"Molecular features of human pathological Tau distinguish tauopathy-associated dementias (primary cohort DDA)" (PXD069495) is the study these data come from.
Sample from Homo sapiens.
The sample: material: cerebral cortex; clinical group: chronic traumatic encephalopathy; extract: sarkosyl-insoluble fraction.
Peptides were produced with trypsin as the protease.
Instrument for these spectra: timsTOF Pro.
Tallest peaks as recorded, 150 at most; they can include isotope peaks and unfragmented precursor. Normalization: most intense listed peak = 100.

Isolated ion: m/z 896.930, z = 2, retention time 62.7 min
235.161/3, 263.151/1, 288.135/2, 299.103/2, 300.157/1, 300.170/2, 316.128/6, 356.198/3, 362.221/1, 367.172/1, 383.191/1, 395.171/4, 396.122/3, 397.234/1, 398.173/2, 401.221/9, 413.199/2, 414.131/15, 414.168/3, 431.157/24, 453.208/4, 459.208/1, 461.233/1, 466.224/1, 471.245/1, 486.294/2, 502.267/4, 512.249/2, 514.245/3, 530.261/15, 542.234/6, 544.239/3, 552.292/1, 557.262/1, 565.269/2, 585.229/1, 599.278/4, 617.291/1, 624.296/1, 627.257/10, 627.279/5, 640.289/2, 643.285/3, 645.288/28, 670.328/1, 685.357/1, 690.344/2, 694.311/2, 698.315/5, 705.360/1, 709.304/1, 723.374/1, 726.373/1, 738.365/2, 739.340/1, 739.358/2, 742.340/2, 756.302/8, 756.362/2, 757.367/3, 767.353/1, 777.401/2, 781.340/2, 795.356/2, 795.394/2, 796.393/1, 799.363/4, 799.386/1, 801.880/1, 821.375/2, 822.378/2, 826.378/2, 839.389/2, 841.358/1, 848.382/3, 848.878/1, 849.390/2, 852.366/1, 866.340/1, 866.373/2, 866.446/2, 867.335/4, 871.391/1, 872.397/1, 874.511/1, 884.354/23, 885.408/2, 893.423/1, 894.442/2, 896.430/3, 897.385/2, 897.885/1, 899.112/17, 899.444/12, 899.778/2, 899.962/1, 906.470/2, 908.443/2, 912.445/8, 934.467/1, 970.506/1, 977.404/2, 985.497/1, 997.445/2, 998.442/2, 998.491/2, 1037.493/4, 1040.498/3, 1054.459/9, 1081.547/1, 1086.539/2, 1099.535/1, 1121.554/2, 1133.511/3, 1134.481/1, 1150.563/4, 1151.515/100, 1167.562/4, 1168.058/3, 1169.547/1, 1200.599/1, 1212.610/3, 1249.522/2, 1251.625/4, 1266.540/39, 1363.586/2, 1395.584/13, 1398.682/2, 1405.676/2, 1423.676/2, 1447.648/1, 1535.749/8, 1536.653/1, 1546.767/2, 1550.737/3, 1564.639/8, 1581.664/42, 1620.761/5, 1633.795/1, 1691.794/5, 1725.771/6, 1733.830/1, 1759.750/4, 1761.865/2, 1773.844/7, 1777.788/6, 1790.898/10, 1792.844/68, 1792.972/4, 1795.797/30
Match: GAEHFTIELTEENFR
Estimated probability: 90%
Other contenders: none
PTMs: none
Monoisotopic mass: 1791.8428 Da
Share of listed intensity explained: 16%
Cleavages seen: 9 of 14
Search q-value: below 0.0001
Source protein: ERC protein 2 (ERC2, O15083)
Observed mass: 1791.845 Da
Residues the ladder does not order: G1-E3, E12-R15
Fragment ions:
m/z 367.17: a4
m/z 395.17: b4
m/z 542.23: b5
m/z 565.27: y4
m/z 643.29: b6
m/z 694.31: y5
m/z 738.37: b7-H2O
m/z 756.36: b7
m/z 795.36: y6
m/z 885.41: b8
m/z 908.44: y7
m/z 998.49: b9
m/z 1037.49: y8
m/z 1081.55: b10-H2O
m/z 1099.54: b10
m/z 1150.56: y9
m/z 1251.63: y10
m/z 1398.68: y11
m/z 1535.75: y12
m/z 1792.84: precursor